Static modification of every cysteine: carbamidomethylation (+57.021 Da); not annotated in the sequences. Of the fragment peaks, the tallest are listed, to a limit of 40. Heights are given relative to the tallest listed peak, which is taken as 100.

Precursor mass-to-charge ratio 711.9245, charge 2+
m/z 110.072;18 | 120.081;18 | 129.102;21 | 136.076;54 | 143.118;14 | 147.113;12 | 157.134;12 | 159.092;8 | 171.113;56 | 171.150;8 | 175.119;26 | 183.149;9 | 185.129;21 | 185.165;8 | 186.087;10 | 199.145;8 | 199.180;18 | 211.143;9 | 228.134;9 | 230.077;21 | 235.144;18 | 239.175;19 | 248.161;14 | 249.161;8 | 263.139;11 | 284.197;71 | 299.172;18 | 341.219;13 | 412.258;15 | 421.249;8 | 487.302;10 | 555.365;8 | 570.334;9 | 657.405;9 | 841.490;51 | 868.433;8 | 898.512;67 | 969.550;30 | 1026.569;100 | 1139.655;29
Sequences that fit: {"VAIIGAGPSGLAQLR": "99%"}
Molecular formula: C63H111N19O18
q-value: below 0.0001
Fragment matches:
143.118 → a2
157.134 → int(AI-28)
171.113 → b2
175.119 → y1
185.129 → int(AI)
186.087 → int(GAG)
284.197 → b3
299.172 → int(IGAG)
421.249 → y8^2
487.302 → y4
570.334 → y12^2
657.405 → y6
841.490 → y8
898.512 → y9
969.550 → y10
1026.569 → y11
1139.655 → y12

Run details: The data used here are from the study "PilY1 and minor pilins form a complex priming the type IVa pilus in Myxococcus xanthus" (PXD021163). This one is from Myxococcus xanthus DK 1622. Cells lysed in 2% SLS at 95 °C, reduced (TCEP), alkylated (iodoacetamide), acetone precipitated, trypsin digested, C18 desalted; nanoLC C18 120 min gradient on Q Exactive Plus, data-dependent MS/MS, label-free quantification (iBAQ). The digest was prepared with trypsin.